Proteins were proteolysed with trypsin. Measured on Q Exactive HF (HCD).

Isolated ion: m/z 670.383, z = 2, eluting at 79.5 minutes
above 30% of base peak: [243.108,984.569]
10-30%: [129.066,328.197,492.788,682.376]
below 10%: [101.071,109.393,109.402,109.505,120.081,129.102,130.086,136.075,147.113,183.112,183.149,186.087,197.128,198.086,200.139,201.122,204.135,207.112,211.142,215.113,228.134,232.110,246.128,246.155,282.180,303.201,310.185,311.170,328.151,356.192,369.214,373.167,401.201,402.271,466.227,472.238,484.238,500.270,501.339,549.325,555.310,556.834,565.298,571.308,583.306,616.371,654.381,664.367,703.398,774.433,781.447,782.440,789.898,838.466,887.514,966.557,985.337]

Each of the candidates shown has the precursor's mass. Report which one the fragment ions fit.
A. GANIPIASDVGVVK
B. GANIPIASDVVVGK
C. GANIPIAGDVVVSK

B, i.e. GANIPIASDVVVGK.

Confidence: 99%
Peak identities:
101.071: a2
129.066: b2
129.102: y1-H2O
130.086: y1-NH3
147.113: y1
183.149: internal IP-CO
186.087: internal AN
200.139: internal NI-CO
204.135: y2
211.142: internal IP
215.113: a3
228.134: internal NI
243.108: b3
282.180: internal PIA
303.201: y3
328.197: a4
356.192: b4
369.214: internal PIAS
401.201: internal SDVV
402.271: y4
484.238: internal PIASD
492.788: y10++
501.339: y5
549.325: y11++
583.306: internal PIASDV
616.371: y6
703.398: y7
774.433: y8
887.514: y9
966.557: y10-H2O
984.569: y10